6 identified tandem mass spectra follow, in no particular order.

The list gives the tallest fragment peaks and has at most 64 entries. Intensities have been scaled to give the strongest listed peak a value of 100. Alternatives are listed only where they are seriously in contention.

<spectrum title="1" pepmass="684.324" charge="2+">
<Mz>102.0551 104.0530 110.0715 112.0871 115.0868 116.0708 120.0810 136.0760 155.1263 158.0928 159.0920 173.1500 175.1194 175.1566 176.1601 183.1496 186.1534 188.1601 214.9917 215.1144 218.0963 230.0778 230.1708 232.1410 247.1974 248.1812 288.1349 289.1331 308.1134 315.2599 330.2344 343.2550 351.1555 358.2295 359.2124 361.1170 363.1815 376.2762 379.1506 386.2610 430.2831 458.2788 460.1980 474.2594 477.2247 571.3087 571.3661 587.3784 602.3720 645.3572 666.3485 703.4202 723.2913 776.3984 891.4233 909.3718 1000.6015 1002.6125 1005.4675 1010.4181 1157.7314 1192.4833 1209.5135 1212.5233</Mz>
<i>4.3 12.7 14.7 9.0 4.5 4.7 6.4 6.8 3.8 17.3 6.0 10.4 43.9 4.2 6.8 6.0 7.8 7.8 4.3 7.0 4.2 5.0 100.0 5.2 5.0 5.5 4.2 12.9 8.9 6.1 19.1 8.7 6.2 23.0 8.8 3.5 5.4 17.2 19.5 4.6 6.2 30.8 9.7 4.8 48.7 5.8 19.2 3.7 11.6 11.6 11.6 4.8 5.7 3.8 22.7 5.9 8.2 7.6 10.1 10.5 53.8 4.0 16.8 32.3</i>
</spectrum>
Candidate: [TMT6plex]-QTWMDNMGR, 0.99
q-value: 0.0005; Source protein: DNA topoisomerase 2-alpha (TOP2A, P11388)
Ion assignments:
104.0530 imm(M)
112.0871 imm(R-17)
158.0928 y(1)-17
159.0920 imm(W)
175.1194 y(1)
215.1144 y(2)-17
230.1708 intact tag
232.1410 y(2)
330.2344 a(1)
358.2295 b(1)
361.1170 internal MDN
363.1815 y(3)
460.1980 y(4)-17
477.2247 y(4)
645.3572 b(3)
723.2913 y(6)
776.3984 b(4)
891.4233 b(5)
909.3718 y(7)
1005.4675 b(6)
1010.4181 y(8)

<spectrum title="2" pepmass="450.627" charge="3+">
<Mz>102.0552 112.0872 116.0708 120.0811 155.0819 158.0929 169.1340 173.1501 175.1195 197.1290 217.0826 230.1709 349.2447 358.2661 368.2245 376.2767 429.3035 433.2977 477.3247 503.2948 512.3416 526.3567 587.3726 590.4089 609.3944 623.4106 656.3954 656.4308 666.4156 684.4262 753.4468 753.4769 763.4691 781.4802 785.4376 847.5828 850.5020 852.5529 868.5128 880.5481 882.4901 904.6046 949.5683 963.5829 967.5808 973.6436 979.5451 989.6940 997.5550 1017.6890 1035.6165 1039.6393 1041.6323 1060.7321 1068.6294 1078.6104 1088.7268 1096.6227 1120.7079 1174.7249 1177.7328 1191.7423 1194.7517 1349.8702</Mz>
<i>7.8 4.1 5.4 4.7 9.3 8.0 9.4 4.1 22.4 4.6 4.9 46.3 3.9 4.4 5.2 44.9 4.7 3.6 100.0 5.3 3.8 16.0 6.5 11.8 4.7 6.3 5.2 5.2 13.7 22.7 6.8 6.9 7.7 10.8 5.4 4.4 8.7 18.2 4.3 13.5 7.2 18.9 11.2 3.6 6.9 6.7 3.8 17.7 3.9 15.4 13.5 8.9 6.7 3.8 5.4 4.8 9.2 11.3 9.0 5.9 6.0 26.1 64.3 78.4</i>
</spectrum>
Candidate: [TMT6plex]-FLK[TMT6plex]GLASR, 0.90
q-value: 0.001; Source protein: DNA repair nuclease/redox regulator APEX1 (APEX1, P27695)
Ion assignments:
112.0872 imm(R-17)
120.0811 imm(F)
158.0929 y(1)-17
175.1195 y(1)
230.1709 intact tag
349.2447 a(1)
503.2948 y(5)
847.5828 b(3)
904.6046 b(4)
973.6436 y(7)
989.6940 a(5)
1017.6890 b(5)
1060.7321 a(6)
1088.7268 b(6)
1349.8702 precursor

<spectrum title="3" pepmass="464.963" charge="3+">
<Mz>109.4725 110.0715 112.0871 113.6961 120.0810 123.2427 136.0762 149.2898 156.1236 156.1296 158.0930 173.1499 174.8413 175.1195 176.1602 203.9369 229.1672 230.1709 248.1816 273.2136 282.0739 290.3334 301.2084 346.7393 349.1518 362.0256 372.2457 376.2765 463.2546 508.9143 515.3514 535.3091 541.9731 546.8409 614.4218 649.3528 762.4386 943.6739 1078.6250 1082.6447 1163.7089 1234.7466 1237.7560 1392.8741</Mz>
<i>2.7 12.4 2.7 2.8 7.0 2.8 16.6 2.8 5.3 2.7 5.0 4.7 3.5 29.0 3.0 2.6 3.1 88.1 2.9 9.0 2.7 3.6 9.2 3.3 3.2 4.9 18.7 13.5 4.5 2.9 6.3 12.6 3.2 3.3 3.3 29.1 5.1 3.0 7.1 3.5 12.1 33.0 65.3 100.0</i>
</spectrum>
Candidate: [TMT6plex]-AAYNLVK[TMT6plex]R, 0.99
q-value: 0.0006; Source protein: ATP-dependent 6-phosphofructokinase, muscle type (PFKM, P08237)
Ion assignments:
112.0871 imm(R-17)
136.0762 imm(Y)
158.0930 y(1)-17
175.1195 y(1)
230.1709 intact tag
273.2136 a(1)
301.2084 b(1)
349.1518 internal AYN
372.2457 b(2)
515.3514 y(2)-17
535.3091 b(3)
546.8409 y(7)^2+
614.4218 y(3)-17
649.3528 b(4)
762.4386 b(5)
1392.8741 precursor

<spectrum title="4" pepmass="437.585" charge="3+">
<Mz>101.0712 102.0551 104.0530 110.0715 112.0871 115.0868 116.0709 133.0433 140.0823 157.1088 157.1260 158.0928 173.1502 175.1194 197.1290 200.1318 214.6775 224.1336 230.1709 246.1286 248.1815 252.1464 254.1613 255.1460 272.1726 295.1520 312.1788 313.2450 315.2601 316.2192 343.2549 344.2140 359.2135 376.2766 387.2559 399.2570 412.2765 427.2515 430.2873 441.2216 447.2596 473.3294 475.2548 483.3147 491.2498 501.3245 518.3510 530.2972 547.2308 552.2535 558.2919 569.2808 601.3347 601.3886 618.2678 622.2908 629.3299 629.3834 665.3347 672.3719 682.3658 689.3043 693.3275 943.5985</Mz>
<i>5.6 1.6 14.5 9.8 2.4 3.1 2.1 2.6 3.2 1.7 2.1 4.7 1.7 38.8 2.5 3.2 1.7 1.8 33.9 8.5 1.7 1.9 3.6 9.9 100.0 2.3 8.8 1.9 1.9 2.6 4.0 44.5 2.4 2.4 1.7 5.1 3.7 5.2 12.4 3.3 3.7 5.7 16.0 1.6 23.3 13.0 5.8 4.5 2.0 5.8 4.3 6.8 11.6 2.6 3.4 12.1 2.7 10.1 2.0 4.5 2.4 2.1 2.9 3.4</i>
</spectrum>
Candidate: [TMT6plex]-LSAQIQEHR, 0.99
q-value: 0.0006; Source protein: Tripartite motif-containing protein 46 (TRIM46, Q7Z4K8)
Ion assignments:
101.0712 imm(Q)
102.0551 imm(E)
110.0715 imm(H)
112.0871 imm(R-17)
157.1088 y(1)-18
158.0928 y(1)-17
175.1194 y(1)
230.1709 intact tag
295.1520 y(2)-17
312.1788 y(2)
315.2601 a(1)
343.2549 b(1)
412.2765 b(2)-18
430.2873 b(2)
441.2216 y(3)
473.3294 a(3)
483.3147 b(3)-18
501.3245 b(3)
552.2535 y(4)-17
569.2808 y(4)
601.3886 a(4)
629.3834 b(4)
665.3347 y(5)-17
682.3658 y(5)

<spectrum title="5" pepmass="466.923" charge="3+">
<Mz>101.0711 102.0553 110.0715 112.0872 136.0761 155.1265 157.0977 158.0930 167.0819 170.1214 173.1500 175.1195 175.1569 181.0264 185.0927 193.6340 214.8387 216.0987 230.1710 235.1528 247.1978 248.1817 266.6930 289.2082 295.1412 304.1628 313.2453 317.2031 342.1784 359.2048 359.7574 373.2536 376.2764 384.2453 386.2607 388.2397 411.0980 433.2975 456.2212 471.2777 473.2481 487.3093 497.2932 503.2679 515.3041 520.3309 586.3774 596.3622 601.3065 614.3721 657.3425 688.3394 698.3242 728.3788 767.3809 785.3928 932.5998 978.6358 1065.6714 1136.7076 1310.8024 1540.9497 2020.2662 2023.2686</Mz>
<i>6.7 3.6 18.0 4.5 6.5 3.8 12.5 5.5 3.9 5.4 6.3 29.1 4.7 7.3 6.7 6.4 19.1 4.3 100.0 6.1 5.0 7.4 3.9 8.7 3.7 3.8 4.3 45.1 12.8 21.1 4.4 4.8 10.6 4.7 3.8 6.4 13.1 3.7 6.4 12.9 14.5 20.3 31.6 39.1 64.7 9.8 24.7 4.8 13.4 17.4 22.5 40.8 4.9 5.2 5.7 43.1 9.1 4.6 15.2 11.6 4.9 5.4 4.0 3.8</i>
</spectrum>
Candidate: [TMT6plex]-SPTVPSQNPSR, 0.99
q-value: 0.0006; Source protein: Histone-lysine N-methyltransferase 2A (KMT2A, Q03164)
Ion assignments:
101.0711 imm(Q)
112.0872 imm(R-17)
157.0977 internal PS-28
158.0930 y(1)-17
167.0819 internal PS-18
175.1195 y(1)
185.0927 internal PS
216.0987 internal SQ
230.1710 intact tag
289.2082 a(1)
317.2031 b(1)
342.1784 y(3)-17
359.2048 y(3)
386.2607 a(2)
456.2212 y(4)-17
473.2481 y(4)
487.3093 a(3)
497.2932 b(3)-18
515.3041 b(3)
586.3774 a(4)
596.3622 b(4)-18
601.3065 y(5)
614.3721 b(4)
688.3394 y(6)
767.3809 y(7)-18
785.3928 y(7)

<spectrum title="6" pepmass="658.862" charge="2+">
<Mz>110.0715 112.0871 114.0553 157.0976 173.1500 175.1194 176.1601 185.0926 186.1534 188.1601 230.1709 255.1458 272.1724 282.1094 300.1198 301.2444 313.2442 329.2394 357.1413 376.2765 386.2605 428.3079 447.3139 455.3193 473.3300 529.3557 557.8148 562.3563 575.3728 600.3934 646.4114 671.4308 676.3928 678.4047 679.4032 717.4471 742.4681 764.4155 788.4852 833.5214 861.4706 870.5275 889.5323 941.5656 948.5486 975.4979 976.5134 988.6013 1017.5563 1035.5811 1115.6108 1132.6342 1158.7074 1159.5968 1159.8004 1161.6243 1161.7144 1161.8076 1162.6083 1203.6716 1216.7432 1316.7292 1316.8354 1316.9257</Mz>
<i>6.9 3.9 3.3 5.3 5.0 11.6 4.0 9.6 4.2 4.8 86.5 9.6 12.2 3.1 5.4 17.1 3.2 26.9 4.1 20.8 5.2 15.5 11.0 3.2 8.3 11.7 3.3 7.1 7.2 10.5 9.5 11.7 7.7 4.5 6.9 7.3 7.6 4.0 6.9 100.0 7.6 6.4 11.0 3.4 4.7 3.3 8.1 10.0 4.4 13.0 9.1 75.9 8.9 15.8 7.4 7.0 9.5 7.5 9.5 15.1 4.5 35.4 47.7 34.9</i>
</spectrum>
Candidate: [Acetyl]-AAPSDGFK[TMT6plex]PR, 0.99
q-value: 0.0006; Source protein: Ribosomal RNA small subunit methyltransferase NEP1 (EMG1, Q92979)
Ion assignments:
112.0871 imm(R-17)
114.0553 b(1)
157.0976 a(2)
175.1194 y(1)
185.0926 b(2)
230.1709 intact tag
255.1458 y(2)-17
272.1724 y(2)
282.1094 internal PSD-18
300.1198 internal PSD
357.1413 internal PSDG
557.8148 y(8)-18^2+
562.3563 internal GFK[TMT6plex]
833.5214 y(5)
861.4706 internal PSDGFK[TMT6plex]
948.5486 y(6)
1035.5811 y(7)
1115.6108 y(8)-17
1132.6342 y(8)
1203.6716 y(9)

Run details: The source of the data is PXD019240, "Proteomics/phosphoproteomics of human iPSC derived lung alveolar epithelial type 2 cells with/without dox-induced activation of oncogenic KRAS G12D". Organism: Homo sapiens. Proteins were proteolysed with trypsin. Data were collected on Q Exactive HF-X. Note that fragments of known charge are reported as if singly charged.